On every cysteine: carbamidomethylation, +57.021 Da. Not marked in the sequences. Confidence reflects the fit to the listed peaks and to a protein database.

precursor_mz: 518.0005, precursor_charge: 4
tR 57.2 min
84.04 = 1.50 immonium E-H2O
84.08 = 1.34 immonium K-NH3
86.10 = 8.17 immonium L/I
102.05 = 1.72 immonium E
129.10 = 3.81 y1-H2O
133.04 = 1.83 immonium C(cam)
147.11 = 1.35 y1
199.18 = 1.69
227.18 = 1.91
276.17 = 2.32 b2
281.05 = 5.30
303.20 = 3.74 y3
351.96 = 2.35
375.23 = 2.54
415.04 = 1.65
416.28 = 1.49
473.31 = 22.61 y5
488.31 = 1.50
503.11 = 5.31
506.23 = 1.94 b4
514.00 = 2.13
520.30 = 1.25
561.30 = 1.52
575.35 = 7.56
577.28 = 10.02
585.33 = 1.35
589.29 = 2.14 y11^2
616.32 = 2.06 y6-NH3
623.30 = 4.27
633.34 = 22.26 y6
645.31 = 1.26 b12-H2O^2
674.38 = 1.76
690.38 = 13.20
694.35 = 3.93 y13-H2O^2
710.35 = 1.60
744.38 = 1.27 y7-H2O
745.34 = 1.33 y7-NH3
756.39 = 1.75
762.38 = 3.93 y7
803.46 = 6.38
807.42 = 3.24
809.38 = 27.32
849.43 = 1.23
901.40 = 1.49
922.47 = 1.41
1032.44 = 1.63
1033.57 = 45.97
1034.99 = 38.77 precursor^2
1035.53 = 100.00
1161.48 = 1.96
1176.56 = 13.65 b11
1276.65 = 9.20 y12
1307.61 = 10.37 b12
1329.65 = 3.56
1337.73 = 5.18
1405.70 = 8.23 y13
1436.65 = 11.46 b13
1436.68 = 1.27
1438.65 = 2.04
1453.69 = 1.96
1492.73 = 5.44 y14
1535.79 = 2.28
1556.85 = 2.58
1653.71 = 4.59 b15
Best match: FKDDASEVRAGMECGIGVK (0.99)
Calculated mass: 2067.9718 Da
Mass error: +0.5 ppm
Source protein: Translation initiation factor IF-2 (infB, Q3KI84)
Observed mass: 2067.973 Da

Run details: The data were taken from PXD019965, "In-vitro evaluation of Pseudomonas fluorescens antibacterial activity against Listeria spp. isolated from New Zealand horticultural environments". The origin of the sample is Pseudomonas fluorescens. Pseudomonas fluorescens isolates from an apple packhouse that inhibit Listeria on solid media were profiled by whole-cell lysate proteomics to compare secretion system proteins, especially the type VI secretion system, among strains. Four strains were analysed. Recorded for this sample: material: cells; medium: BHI broth; time: 24 h growth; extract: whole-cell lysate, tryptic digest. Digestion of the proteins employed trypsin. Spectra were acquired on TripleTOF 6600.